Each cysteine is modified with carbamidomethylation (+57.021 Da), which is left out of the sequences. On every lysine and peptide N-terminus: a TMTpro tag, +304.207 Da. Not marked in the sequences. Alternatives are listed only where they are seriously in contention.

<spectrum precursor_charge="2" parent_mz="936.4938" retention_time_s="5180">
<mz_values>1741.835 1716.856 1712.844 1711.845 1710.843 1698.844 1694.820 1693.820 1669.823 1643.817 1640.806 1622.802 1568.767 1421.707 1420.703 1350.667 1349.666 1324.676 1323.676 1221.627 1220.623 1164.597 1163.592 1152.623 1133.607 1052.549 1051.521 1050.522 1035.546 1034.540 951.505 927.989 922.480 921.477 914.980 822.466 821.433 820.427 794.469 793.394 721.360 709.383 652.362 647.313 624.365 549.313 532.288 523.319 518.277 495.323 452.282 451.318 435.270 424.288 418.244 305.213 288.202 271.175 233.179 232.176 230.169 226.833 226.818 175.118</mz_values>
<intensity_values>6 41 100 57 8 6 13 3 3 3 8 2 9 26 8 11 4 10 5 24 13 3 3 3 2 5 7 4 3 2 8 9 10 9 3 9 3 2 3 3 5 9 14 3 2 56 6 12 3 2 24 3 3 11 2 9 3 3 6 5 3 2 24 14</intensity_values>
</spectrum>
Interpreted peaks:
175.118 y1
288.202 y2
435.270 y3
549.313 y4
721.360 y6
820.427 y7
921.477 y8
1050.522 y9
1163.592 y10
1220.623 y11
1349.666 y12
1420.703 y13
452.282 b1
523.319 b2
652.362 b3
709.383 b4
822.466 b5
951.505 b6
1052.549 b7
1323.676 b10
271.175 y2-NH3
418.244 y3-NH3
532.288 y4-NH3
647.313 y5-NH3
1034.540 b7-H2O
1133.607 b8-H2O
424.288 a1
495.323 a2
624.365 a3
794.469 a5
305.213 intact tag
922.480 y8 isotope
1035.546 b7-H2O isotope
1164.597 y10 isotope
Best candidate: FAEGLETVGDNFLR (confident, 99%)
Elemental formula: C78[13C]7H131N19[15N]2O26
Intensity explained: 40%
Cleavages seen: 12 of 13
Measured neutral mass: 1870.973 Da

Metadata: Cleavage enzyme: trypsin. The instrument in this experiment was Orbitrap Fusion Lumos.